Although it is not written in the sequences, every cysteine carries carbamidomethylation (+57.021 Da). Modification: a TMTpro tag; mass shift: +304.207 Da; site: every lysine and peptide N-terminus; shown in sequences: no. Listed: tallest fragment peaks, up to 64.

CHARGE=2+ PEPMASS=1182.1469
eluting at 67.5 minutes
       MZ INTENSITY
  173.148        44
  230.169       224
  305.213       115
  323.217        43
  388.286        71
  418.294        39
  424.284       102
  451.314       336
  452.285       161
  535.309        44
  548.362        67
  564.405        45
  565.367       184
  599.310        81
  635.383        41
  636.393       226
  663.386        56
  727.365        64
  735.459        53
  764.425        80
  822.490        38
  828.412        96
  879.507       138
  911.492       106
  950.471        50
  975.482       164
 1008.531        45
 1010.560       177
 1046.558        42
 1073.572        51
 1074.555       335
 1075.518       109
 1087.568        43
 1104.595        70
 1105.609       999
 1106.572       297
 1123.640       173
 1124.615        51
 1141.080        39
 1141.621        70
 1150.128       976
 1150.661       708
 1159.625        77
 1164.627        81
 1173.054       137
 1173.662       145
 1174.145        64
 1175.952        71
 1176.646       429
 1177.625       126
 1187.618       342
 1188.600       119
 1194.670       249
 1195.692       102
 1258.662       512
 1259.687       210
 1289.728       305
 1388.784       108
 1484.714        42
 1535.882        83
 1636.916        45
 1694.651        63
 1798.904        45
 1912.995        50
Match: FM(+15.99)QTFVLAPEGSVANK - 0.99
Formula: C95[13C]14H173N21[15N]4O30S | Calculated mass: 2362.2852 Da | Share of listed intensity explained: 54% | Bond coverage: 14 of 15 | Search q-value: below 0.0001 | Order not fixed by the main ion series: P9-E10
Explained peaks: intact tag = 305.213 | a(1) = 424.284 | y(1) = 451.314 | b(1) = 452.285 | y(2) = 565.367 | b(2) = 599.310 | y(3) = 636.393 | b(3) = 727.365 | y(4) = 735.459 | y(5) = 822.490 | b(4) = 828.412 | y(6) = 879.507 | b(5) = 975.482 | a(6) = 1046.558 | b(6) = 1074.555 | y(8) = 1105.609 | b(7)-64 = 1123.640 | y(9)-17 = 1159.625 | y(9) = 1176.646 | b(7) = 1187.618 | b(8)-64 = 1194.670 | b(8) = 1258.662 | y(10) = 1289.728 | y(11) = 1388.784 | y(12) = 1535.882 | y(13) = 1636.916 | b(14) = 1798.904 | b(15) = 1912.995

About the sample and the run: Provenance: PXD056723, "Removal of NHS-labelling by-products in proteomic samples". The study covers Homo sapiens and Bos taurus. Conditions of this sample: strain: Expi293; material: cell line tryptic peptides; treatment: Tris quench. Protein cleavage by trypsin. The spectra come from Orbitrap Ascend, and fragmentation was by HCD.